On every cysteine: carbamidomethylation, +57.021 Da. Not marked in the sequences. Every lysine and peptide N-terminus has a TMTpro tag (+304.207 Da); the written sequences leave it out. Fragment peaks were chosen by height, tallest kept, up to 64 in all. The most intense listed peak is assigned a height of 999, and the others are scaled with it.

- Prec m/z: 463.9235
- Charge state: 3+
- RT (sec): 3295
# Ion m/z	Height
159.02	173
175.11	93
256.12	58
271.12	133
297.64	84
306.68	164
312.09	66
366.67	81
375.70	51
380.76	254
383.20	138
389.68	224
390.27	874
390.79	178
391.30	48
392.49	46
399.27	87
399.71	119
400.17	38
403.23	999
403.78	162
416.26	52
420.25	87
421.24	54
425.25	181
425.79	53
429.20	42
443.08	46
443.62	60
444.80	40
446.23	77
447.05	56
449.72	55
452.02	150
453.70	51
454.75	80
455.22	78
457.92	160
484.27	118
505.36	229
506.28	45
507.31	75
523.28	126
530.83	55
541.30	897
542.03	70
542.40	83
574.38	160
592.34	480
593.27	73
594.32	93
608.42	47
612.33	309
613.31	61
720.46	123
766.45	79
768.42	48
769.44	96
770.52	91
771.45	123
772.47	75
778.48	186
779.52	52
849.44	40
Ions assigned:
y1 +R	175.11
y2 +H	312.09
y3 +A	383.20
y4 +T	484.27
y5 +G	541.30
y5²⁺	271.12
y6 +A	612.33
y6²⁺	306.68
y7²⁺ +W	399.71
b2 +SL	505.36
b3 +S	592.34
b4 +W	778.48
b5 +A	849.44
b5²⁺	425.25
b9²⁺	608.42
y5-H2O	523.28
y6-H2O	594.32
y6-H2O²⁺	297.64
b3-H2O	574.38
b5-H2O²⁺	416.26
b8-H2O²⁺	530.83
p-H2O³⁺	457.92
immonium W	159.02
b2 isotope	506.28
b3 isotope	593.27
y6 isotope	613.31
b4 isotope	779.52
Best hit: SLSWAGTAHR
Posterior probability: 99%
Modified residues: only the fixed ones | Formula: C55[13C]7H97N17[15N]2O17 | Theoretical neutral mass: 1388.7485 Da | Precursor error: +0.1 ppm | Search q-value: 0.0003 | Protein match: Long-chain-fatty-acid--CoA ligase (KY5_2677c, A0A291Q882) | Residues: 49-58 | Taxon: Streptomyces formicae | Residues the ladder does not order: S1-L2

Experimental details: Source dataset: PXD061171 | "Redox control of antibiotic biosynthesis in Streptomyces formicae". The sample analysed here came from Streptomyces formicae. Digest: trypsin. Measured on Orbitrap Eclipse (CID). Fragments were measured at unit resolution, so match them within 0.5 m/z.